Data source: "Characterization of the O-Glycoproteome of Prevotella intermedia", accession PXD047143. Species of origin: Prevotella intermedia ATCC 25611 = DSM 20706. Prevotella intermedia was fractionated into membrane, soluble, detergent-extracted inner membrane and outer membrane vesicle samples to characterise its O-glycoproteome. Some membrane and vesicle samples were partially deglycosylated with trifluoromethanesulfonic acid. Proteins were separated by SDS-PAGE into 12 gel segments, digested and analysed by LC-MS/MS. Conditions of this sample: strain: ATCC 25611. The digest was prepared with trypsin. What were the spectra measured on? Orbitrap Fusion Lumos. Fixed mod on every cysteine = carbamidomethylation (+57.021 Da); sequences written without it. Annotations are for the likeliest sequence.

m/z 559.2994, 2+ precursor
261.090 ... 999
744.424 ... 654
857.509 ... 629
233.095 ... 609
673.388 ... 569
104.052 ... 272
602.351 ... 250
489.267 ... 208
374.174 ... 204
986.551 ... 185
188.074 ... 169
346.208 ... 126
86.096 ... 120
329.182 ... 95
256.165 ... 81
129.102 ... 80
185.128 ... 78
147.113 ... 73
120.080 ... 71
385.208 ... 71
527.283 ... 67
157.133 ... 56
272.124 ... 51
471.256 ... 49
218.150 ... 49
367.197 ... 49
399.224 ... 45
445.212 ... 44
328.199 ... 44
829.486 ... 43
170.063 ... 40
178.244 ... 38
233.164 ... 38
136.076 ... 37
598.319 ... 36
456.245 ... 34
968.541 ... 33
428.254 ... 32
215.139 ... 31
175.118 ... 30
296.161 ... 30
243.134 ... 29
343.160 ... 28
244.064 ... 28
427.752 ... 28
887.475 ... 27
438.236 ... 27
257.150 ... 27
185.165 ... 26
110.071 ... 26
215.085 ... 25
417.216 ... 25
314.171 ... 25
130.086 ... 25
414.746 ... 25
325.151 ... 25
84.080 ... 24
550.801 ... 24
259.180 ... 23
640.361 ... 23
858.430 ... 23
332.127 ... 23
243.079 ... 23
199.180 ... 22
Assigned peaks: 147.113 -> y1 +K, 218.150 -> y2 +A, 346.208 -> y3 +Q, 489.267 -> y4 +E(+14.02), 602.351 -> y5 +L, 673.388 -> y6 +A, 744.424 -> y7 +A, 857.509 -> y8 +L, 986.551 -> y9 +E, 261.090 -> b2 +ME, 374.174 -> b3 +L, 445.212 -> b4 +A, 129.102 -> y1-H2O, 130.086 -> y1-NH3, 328.199 -> y3-H2O, 329.182 -> y3-NH3, 471.256 -> y4-H2O, 968.541 -> y9-H2O, 243.079 -> b2-H2O, 233.095 -> a2, 417.216 -> a4, 157.133 -> internal-LA-CO, 185.128 -> internal-LA, 215.139 -> internal-EL-CO, 243.134 -> internal-EL, 256.165 -> internal-LAA, 257.150 -> internal-LE(+14.02), 272.124 -> internal-E(+14.02)Q, 296.161 -> internal-ELA-H2O, 314.171 -> internal-ELA, 325.151 -> internal-E(+14.02)QA-H2O, 343.160 -> internal-E(+14.02)QA, 367.197 -> internal-LE(+14.02)Q-H2O, 385.208 -> internal-LE(+14.02)Q, 399.224 -> internal-AALE(+14.02), 456.245 -> internal-ALE(+14.02)Q, 84.080 -> immonium K-NH3, 86.096 -> immonium L/I, 104.052 -> immonium M
Peptide candidates:
* MELAALE(+14.02)QAK	probable, 90%
Bonds covered: 9 of 9
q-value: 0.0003
Observed mass: 1116.584 Da